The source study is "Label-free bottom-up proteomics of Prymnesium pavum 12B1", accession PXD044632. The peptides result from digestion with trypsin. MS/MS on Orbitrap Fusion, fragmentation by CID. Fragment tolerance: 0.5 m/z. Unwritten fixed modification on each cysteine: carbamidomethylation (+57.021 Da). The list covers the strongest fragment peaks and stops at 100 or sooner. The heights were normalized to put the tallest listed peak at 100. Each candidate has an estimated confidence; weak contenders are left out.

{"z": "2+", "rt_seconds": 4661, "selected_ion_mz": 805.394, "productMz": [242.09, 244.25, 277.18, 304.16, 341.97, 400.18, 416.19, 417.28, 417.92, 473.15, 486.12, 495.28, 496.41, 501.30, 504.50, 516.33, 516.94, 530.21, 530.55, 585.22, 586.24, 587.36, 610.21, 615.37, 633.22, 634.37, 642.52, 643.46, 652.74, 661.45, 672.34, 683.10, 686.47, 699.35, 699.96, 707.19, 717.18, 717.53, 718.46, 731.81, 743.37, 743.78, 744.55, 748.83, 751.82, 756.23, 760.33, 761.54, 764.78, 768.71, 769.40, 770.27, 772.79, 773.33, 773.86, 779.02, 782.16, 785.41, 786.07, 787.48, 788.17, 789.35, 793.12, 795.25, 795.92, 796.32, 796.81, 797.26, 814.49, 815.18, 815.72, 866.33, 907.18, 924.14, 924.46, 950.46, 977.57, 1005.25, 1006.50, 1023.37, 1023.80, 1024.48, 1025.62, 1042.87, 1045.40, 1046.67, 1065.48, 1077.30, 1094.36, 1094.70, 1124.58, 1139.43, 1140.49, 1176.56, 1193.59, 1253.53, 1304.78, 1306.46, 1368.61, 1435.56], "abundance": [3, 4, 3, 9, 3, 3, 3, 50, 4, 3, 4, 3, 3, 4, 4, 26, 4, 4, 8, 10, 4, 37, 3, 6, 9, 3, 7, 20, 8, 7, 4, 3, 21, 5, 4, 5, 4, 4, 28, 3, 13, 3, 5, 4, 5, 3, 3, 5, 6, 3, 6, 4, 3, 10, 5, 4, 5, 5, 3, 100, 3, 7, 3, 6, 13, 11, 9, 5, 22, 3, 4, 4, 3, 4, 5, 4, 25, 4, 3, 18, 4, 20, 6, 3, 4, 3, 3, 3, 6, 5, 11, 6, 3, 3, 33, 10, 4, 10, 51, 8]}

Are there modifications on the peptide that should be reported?
The answer is yes: oxidation on M5.

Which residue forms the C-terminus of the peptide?
That is arginine (R).

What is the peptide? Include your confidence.
LQDEM[+15.9949]YQVAVLER
How sure: very strong, 99%

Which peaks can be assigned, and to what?
- b2, 242.09
- y2, 304.16
- y3-17, 400.18
- y3, 417.28
- b4, 486.12
- y4, 516.33
- y5, 587.36
- b5, 633.22
- b5 13C, 634.37
- y6, 686.47
- b6, 796.32
- y7, 814.49
- b7, 924.46
- y8, 977.57
- b8-17, 1006.50
- b8, 1023.37
- y9, 1124.58
- b10-17, 1176.56
- b10, 1193.59
- y10, 1253.53
- y11, 1368.61
- b12, 1435.56

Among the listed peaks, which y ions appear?
y2, y3, y4, y5, y6, y7, y8, y9, y10 and y11.

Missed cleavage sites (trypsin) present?
Missed cleavages: none.

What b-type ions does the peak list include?
b2, b4, b5, b6, b7, b8, b10 and b12.

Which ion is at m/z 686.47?
The peak at m/z 686.47 comes from y6, that is, the last 6 residues (VAVLER), charge 1+.